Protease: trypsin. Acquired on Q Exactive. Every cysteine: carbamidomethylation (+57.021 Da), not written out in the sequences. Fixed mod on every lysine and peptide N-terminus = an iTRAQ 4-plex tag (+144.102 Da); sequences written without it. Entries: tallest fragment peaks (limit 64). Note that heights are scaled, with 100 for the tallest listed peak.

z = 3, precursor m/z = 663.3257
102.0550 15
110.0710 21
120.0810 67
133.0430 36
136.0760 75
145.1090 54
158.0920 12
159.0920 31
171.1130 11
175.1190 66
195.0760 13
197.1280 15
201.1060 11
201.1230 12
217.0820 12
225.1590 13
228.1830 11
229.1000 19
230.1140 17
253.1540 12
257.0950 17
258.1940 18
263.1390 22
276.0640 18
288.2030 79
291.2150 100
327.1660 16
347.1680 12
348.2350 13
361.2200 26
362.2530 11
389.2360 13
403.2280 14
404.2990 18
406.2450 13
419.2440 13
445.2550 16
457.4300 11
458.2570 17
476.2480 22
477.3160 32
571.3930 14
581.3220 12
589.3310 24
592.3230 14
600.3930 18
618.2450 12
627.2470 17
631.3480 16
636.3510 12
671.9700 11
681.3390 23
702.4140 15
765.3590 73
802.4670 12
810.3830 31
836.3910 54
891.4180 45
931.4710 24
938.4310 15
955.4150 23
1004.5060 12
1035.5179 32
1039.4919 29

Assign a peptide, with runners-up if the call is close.
MISSSDAITQEFMDLR
Chance of being right: 99%

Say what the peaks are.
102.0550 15 immonium E
110.0710 21 none
120.0810 67 immonium F
133.0430 36 none
136.0760 75 none
145.1090 54 cleaved tag
158.0920 12 y1-NH3
159.0920 31 none
171.1130 11 none
175.1190 66 y1
195.0760 13 none
197.1280 15 none
201.1060 11 none
201.1230 12 none
217.0820 12 none
225.1590 13 none
228.1830 11 none
229.1000 19 none
230.1140 17 none
253.1540 12 none
257.0950 17 none
258.1940 18 none
263.1390 22 none
276.0640 18 none
288.2030 79 y2
291.2150 100 none
327.1660 16 none
347.1680 12 none
348.2350 13 none
361.2200 26 none
362.2530 11 none
389.2360 13 b2
403.2280 14 y3
404.2990 18 none
406.2450 13 none
419.2440 13 none
445.2550 16 none
457.4300 11 none
458.2570 17 b3-H2O
476.2480 22 none
477.3160 32 none
571.3930 14 none
581.3220 12 none
589.3310 24 none
592.3230 14 none
600.3930 18 none
618.2450 12 none
627.2470 17 none
631.3480 16 none
636.3510 12 none
671.9700 11 none
681.3390 23 y5
702.4140 15 none
765.3590 73 b6
802.4670 12 none
810.3830 31 y6
836.3910 54 b7
891.4180 45 none
931.4710 24 b8-H2O
938.4310 15 y7
955.4150 23 none
1004.5060 12 none
1035.5179 32 none
1039.4919 29 y8

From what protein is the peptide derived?
Microtubule-actin cross-linking factor 1, isoforms 1/2/3/4 (Macf1, Q9QXZ0), residues 1374 to 1389.